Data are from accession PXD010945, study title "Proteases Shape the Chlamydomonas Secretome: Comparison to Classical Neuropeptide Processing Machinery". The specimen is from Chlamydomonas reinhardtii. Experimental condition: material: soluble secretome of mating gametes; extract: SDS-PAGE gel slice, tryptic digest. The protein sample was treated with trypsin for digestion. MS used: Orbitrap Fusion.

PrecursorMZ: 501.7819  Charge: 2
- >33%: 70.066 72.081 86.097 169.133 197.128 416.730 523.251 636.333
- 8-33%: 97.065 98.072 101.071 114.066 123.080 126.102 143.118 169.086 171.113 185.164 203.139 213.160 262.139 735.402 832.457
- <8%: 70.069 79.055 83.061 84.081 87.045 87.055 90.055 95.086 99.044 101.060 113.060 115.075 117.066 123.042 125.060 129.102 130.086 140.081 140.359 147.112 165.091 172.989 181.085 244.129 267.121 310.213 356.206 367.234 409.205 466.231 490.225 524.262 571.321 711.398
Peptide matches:
* VAPVLGGFDK [strong, 90%]
Mods: none; Molecular formula: C47H75N11O13; Calculated monoisotopic mass: 1001.5546 Da; Error: -5.3 ppm; Share of listed intensity explained: 77%; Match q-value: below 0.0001; Protein: Prolyl endopeptidase (CHLRE_17g697650v5, A0A2K3CNQ9); Position in protein: 530-539; Organism: Chlamydomonas reinhardtii; Measured neutral mass: 1001.549 Da; Residues the ladder does not order: V1-A2
Assignments:
70.066  imm P
72.081  imm V
84.081  imm K-NH3
86.097  imm L/I
129.102  y1-H2O+
130.086  y1-NH3+
143.118  a2+
147.112  y1+
169.133  int(PV-CO)
171.113  b2+
185.164  int(VL-CO)
197.128  int(PV)
213.160  int(VL)
244.129  y2-H2O+
262.139  y2+
310.213  int(PVL)
367.234  b4+
409.205  y3+
416.730  y8++
466.231  y4+
523.251  y5+
571.321  int(PVLGGF)
636.333  y6+
735.402  y7+
832.457  y8+